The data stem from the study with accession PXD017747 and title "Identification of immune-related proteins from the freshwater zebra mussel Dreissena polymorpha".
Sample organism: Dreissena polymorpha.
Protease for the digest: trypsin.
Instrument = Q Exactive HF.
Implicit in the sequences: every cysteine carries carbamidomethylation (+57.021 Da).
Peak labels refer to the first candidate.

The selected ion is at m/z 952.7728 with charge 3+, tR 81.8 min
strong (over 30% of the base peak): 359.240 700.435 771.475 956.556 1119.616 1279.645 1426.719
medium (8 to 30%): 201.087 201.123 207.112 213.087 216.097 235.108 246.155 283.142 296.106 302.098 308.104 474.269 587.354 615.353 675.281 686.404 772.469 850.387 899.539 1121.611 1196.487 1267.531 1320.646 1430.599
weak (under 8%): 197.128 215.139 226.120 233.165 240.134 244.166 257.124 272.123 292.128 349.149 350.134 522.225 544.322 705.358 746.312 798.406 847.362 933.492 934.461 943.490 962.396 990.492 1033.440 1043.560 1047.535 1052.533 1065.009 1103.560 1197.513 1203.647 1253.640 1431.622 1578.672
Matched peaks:
| m/z | ion |
|---|---|
| 207.112 | a2 |
| 235.108 | b2 |
| 246.155 | y2 |
| 257.124 | int(GQA) |
| 292.128 | b3 |
| 308.104 | int(FC) |
| 349.149 | int(YGQ) |
| 350.134 | int(YGE) |
| 359.240 | y3 |
| 474.269 | y4 |
| 522.225 | b5 |
| 587.354 | y5 |
| 700.435 | y6 |
| 705.358 | y12-NH3++ |
| 771.475 | y7 |
| 850.387 | b8 |
| 899.539 | y8 |
| 956.556 | y9 |
| 1119.616 | y10 |
| 1196.487 | b11 |
| 1267.531 | b12 |
| 1279.645 | y11 |
| 1426.719 | y12 |
| 1430.599 | b13 |
Top hit: AYGETAKECADAYFCYGQALLDLAR [0.99]
Mass error: +2.5 ppm | Intensity explained: 65% | Cleavages seen: 17 of 24 | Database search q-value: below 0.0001 | Protein: Tetratricopeptide SHNi-TPR domain-containing protein (DPMN_192605, A0A9D3Y3S3) | Organism: Dreissena polymorpha | Residues whose order the peaks leave open: A1-Y2, E4-T5, A6-E8, C9-D11, A24-R25